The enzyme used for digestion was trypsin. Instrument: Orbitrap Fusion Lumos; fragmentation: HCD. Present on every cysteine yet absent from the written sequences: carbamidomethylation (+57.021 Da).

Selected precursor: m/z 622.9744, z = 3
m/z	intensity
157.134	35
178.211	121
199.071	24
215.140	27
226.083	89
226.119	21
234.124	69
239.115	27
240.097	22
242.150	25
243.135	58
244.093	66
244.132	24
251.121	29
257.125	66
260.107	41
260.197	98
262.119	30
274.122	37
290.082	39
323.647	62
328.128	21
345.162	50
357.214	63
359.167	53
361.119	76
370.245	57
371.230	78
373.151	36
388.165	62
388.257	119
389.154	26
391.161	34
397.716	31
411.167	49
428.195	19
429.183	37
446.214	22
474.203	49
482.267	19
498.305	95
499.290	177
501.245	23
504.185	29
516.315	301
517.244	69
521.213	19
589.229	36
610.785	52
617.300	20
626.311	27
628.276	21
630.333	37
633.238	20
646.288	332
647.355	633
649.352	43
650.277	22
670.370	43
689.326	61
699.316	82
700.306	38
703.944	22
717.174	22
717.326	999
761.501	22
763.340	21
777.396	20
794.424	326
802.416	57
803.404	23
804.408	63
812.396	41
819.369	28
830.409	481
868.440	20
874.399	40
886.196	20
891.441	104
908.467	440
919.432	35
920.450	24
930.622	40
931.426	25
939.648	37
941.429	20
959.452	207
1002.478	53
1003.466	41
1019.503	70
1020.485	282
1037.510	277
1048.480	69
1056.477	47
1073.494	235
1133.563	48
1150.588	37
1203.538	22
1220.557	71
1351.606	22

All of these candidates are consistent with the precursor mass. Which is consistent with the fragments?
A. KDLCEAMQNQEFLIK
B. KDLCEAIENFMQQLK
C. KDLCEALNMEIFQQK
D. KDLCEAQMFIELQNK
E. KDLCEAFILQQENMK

Option B: KDLCEAIENFMQQLK. Matching the b and y ions to the spectrum gives 10 for A, 23 for B, 11 for C, 9 for D and 9 for E.

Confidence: confident
Annotated peaks: 717.326 -> b6+, 647.355 -> y5+, 830.409 -> b7+, 908.467 -> y7+, 646.288 -> b5+, 794.424 -> y6+, 516.315 -> y4+, 1020.485 -> y8-NH3+, 1037.510 -> y8+, 1073.494 -> b9+, 959.452 -> b8+, 499.290 -> y4-NH3+, 388.257 -> y3+, 891.441 -> y7-NH3+, 260.197 -> y2+, 498.305 -> y4-H2O+, 226.083 -> internal EN-H2O, 699.316 -> b6-H2O+, 371.230 -> y3-NH3+, 361.119 -> internal CEA, 1220.557 -> b10+, 1019.503 -> y8-H2O+, 517.244 -> b4+, 234.124 -> internal NF-CO, 244.093 -> internal EN, 257.125 -> internal QQ, 357.214 -> b3+, 388.165 -> internal MQQ, 323.647 -> b5++, 689.326 -> a6+, 243.135 -> internal IE, 370.245 -> y3-H2O+, 802.416 -> a7+, 359.167 -> b6++, 610.785 -> b10++, 474.203 -> internal LCEA, 1133.563 -> y9-NH3+, 1056.477 -> b9-NH3+, 260.107 -> internal MQ, 812.396 -> y13++, 290.082 -> internal CE, 1150.588 -> y9+, 630.333 -> y5-NH3+, 274.122 -> internal LC, 373.151 -> internal ENF-H2O, 391.161 -> internal ENF, 397.716 -> y6++, 262.119 -> internal NF, 215.140 -> internal IE-CO, 242.150 -> internal QL, 244.132 -> b2+, 1203.538 -> b10-NH3+, 1351.606 -> b11+, 226.119 -> b2-H2O+, 628.276 -> b5-H2O+, 617.300 -> parent-NH3+++, 777.396 -> y6-NH3+